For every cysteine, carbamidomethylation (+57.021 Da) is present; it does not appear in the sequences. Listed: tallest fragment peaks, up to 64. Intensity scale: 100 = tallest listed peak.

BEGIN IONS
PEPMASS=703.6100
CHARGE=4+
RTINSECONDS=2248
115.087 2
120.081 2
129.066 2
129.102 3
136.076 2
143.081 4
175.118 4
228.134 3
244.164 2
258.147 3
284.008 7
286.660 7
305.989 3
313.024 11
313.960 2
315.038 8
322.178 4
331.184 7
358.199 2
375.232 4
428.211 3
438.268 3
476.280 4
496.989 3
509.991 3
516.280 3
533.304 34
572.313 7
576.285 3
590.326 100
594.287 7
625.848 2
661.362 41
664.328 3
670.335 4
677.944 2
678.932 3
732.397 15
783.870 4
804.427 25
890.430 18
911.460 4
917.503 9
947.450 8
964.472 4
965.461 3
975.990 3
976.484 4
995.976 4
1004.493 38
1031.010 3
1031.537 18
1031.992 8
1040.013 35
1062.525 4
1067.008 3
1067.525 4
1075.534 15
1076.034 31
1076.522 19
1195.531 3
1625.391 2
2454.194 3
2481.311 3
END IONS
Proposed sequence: KSYNTPLLNPVQEHEAEGAAAGGTSIR selected as M+1
Probability correct: 90%
Modifications: none
Formula: C120H192N36O42
Theoretical neutral mass: 2809.3995 Da
Bonds covered: 14 of 26
Protein match: Proline-rich protein 5 (PRR5, P85299)
Position in protein: 253-279
Stretches of unproven order: K1-T5, P6-L7, P10-A16, S25-I26
Labelled peaks: y(6) 590.326 | y(7) 661.362 | b(18)^2 1004.493 | b(19)^2 1040.013 | y(5) 533.304 | b(20)^2 iso1 1076.034 | b(7) 804.427 | y(18)^2 890.430 | b(9) 1031.537 | y(8) 732.397 | b(20)^2 1075.534 | b(8) 917.503 | y(19)^2 947.450 | y(6)-H2O^2 286.660 | y(6)-H2O 572.313 | b(5) 594.287 | y(7)^2 331.184 | y(4) 476.280 | b(18)-NH3^2 995.976 | y(3) 375.232 | b(16)^2 911.460 | y(1) 175.118 | y(7)-H2O^2 322.178 | y(16)-NH3^2 783.870 | int AA 143.081 | b(17)^2 iso1 976.484 | int LN 228.134 | b(5)-H2O 576.285 | b(9)^2 516.280 | b(19)-H2O^2 1031.010 | b(20)-NH3^2 1067.008 | int PLLN 438.268 | y(5)-H2O^2 258.147 | b(17)^2 975.990 | int GA 129.066 | Imm-Y 136.076 | int AA-CO 115.087

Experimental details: The sample under study is from Homo sapiens. Fragmentation | HCD.